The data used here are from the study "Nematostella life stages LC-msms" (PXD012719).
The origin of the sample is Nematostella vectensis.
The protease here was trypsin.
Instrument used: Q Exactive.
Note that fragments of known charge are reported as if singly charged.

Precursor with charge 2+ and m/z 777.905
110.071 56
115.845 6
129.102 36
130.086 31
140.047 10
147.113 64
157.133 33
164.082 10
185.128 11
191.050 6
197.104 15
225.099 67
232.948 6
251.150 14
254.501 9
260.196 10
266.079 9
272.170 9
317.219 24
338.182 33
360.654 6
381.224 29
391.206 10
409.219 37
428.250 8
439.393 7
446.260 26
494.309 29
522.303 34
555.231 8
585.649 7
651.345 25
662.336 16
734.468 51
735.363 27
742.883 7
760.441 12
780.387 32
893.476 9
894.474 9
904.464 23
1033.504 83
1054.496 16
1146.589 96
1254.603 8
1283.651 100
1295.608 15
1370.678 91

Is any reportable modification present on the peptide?
No modification to report.

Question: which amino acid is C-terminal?
Residue: lysine (K).

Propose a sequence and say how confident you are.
{"AISHLEEISEEGIK": "99%"}

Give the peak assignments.
110.071 = immonium H, 129.102 = y1-H2O, 130.086 = y1-NH3, 147.113 = y1, 157.133 = a2, 185.128 = b2, 197.104 = int SH-CO, 225.099 = int SH, 251.150 = int HL, 260.196 = y2, 317.219 = y3, 338.182 = int ISH, 381.224 = a4, 391.206 = b4-H2O, 409.219 = b4, 428.250 = y4-H2O, 446.260 = y4, 494.309 = a5, 522.303 = b5, 651.345 = b6, 662.336 = y6, 780.387 = b7, 893.476 = b8, 894.474 = b8 isotope, 904.464 = y8, 1033.504 = y9, 1146.589 = y10, 1283.651 = y11, 1295.608 = b12, 1370.678 = y12

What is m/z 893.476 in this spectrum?
Peak m/z 893.476 -> b8: the first 8 residues (AISHLEEI), charge 1+.

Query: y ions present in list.
y1, y2, y3, y4, y6, y8, y9, y10, y11 and y12.

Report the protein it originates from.
Probable imidazolonepropionase (amdhd1, A7RX26), residues 282 to 295.

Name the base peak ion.
m/z 1283.651 is identified as y11, representing the last 11 residues (HLEEISEEGIK), charge 1+.